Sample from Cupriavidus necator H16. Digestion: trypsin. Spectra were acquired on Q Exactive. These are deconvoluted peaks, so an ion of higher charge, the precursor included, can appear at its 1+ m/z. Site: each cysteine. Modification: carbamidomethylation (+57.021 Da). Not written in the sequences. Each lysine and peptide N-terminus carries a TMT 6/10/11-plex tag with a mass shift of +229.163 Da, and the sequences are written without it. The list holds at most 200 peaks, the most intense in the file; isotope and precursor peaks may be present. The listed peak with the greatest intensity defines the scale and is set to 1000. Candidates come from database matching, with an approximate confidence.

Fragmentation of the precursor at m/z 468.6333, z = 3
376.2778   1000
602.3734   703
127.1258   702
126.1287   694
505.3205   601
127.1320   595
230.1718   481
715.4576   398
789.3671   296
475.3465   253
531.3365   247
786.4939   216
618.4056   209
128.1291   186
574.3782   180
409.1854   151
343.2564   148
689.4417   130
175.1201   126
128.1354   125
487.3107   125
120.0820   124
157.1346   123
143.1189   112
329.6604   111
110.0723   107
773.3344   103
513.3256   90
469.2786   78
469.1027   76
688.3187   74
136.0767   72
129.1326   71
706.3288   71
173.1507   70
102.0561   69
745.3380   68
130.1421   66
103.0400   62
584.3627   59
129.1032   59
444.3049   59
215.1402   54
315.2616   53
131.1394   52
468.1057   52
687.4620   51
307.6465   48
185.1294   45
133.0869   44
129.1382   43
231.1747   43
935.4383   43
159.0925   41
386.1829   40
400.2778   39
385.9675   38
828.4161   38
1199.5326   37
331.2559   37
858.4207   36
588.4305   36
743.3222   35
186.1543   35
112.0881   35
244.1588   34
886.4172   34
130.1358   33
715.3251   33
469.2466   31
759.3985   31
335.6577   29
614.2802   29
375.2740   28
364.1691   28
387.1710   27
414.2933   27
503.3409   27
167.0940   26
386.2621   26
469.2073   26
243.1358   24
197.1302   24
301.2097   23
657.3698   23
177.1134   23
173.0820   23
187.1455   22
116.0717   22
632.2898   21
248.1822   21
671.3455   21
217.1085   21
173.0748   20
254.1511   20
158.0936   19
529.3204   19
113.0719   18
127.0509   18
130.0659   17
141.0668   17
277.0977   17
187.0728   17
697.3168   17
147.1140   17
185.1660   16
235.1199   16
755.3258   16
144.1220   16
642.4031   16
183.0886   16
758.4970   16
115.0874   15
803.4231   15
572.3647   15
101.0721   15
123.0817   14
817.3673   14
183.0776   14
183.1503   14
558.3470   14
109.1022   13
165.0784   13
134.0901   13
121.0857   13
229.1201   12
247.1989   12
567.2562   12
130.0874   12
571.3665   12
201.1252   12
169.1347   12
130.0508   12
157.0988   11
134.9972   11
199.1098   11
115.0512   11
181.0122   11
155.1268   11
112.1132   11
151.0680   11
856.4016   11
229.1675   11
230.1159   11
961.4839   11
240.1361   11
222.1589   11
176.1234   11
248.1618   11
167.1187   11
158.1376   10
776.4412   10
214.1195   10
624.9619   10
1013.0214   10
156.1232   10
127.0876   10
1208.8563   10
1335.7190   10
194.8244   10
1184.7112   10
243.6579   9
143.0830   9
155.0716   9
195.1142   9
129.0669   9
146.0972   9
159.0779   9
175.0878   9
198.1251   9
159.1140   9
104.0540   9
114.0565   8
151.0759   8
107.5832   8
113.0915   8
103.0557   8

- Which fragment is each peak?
  376.2778: y(1) +K
505.3205: y(2) +E
618.4056: y(3) +L
689.4417: y(4) +A
343.2564: b(1) +L
444.3049: b(2) +T
531.3365: b(3) +S
602.3734: b(4) +A
715.4576: b(5) +L
786.4939: b(6) +A
487.3107: y(2)-18
244.1588: y(2)-18^2+
513.3256: b(3)-18
584.3627: b(4)-18
315.2616: a(1)
503.3409: a(3)
574.3782: a(4)
687.4620: a(5)
758.4970: a(6)
141.0668: internal SA-18
157.1346: internal AL-28
159.0779: internal SA
185.1294: internal AL
215.1402: internal LE-28
243.1358: internal LE
102.0561: immonium E
230.1718: tag ion
126.1287: reporter
127.1258: reporter
127.1320: reporter
128.1291: reporter
128.1354: reporter
129.1326: reporter
129.1382: reporter
130.1358: reporter
130.1421: reporter
131.1394: reporter
158.1376: internal AL-28 iso1
231.1747: tag ion iso1

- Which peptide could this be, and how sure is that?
  LTSALALEK
Est. probability: 0.99